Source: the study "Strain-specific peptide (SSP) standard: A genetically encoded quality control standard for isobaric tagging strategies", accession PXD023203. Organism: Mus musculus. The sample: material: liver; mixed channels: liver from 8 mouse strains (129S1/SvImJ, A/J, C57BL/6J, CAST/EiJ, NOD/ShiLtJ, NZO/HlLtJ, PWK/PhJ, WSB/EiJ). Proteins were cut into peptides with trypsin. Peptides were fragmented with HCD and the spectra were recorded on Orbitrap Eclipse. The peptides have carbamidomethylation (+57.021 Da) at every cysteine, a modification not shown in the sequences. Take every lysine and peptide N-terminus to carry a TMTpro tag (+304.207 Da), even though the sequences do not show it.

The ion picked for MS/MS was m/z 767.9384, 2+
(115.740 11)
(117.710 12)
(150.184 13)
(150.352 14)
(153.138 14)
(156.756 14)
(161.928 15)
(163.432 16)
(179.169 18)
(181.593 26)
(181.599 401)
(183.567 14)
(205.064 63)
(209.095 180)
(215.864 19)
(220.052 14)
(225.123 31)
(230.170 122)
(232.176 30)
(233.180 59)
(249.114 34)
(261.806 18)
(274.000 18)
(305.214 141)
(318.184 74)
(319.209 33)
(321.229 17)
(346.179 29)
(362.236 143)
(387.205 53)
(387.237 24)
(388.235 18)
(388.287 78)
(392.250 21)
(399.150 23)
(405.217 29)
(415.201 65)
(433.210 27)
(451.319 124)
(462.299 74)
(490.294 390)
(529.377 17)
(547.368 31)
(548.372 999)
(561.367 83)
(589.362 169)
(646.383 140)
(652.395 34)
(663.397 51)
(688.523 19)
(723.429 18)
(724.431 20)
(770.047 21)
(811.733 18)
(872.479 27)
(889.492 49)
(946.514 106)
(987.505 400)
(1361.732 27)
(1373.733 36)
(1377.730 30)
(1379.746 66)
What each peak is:
451.319 → y1 +K
548.372 → y2 +P
663.397 → y3 +D
889.492 → y5 +PE
946.514 → y6 +G
362.236 → b1 +G
490.294 → b2 +Q
589.362 → b3 +V
646.383 → b4 +G
872.479 → b6 +PE
987.505 → b7 +D
462.299 → a2
561.367 → a3
399.150 → internal GPED
305.214 → whole tag
Assignment: GQVGPEDPK
Confidence: 99%
Could also be: none found
Modifications: only the fixed ones
Elemental formula: C55[13C]14H113N13[15N]4O21
Calculated monoisotopic mass: 1533.8648 Da
Mass error: -1.7 ppm
Explained intensity: 60%
Cleavages seen: 7 of 8
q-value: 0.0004
Taxon: Mus musculus
Neutral mass: 1533.862 Da
Stretches of unproven order: P5-E6